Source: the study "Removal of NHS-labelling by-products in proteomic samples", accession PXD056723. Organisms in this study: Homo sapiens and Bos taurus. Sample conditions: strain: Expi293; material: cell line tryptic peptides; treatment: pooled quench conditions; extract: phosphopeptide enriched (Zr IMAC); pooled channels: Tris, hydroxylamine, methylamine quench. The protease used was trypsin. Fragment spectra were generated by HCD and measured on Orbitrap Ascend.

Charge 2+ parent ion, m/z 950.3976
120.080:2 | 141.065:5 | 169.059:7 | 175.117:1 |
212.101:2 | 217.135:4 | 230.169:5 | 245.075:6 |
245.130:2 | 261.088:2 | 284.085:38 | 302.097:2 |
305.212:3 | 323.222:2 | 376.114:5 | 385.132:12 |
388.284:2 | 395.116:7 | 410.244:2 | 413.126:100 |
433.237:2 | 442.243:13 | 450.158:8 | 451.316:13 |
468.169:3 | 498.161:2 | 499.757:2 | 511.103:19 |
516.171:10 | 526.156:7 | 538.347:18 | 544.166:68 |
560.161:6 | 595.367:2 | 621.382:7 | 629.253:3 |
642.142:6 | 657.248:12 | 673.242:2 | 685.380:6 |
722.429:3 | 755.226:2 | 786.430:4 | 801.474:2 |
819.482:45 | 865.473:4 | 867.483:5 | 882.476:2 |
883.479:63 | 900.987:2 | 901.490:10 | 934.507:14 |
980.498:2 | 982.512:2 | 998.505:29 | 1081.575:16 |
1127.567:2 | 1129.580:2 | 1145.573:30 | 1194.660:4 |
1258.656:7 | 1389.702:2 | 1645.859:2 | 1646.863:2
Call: (ac)-S(ph)GDEMIFDPTM(ox)SK(tmtpro) (confidence 0.99)
Modified residues: acetylation on the N-terminus, phosphorylation on S1, oxidation on M11 and a TMTpro tag on K13
Precursor mass error: -10.4 ppm
Backbone bonds with an ion: 9 of 12
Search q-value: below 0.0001
Neutral mass: 1898.781 Da
Order taken from the database: S1-E4
Labelled peaks:
  451.316 y1 +K(tmtpro)
  538.347 y2 +S
  685.380 y3 +M(ox)
  786.430 y4 +T
  883.479 y5 +P
  998.505 y6 +D
  499.757 y6++
  1145.573 y7 +F
  1258.656 y8 +I
  1389.702 y9 +M
  511.103 b4
  642.142 b5 +M
  755.226 b6 +I
  621.382 y3-CH4SO
  722.429 y4-CH4SO
  819.482 y5-CH4SO
  865.473 y5-H2O
  934.507 y6-CH4SO
  980.498 y6-H2O
  1081.575 y7-CH4SO
  1127.567 y7-H2O
  1194.660 y8-CH4SO
  169.059 b2-H3PO4
  284.085 b3-H3PO4
  413.126 b4-H3PO4
  544.166 b5-H3PO4
  657.248 b6-H3PO4
  217.135 int. MI-CO
  245.075 int. DE
  245.130 int. MI
  261.088 int. EM
  302.097 int. GDE
  376.114 int. DEM
  120.080 imm F
  305.212 intact tag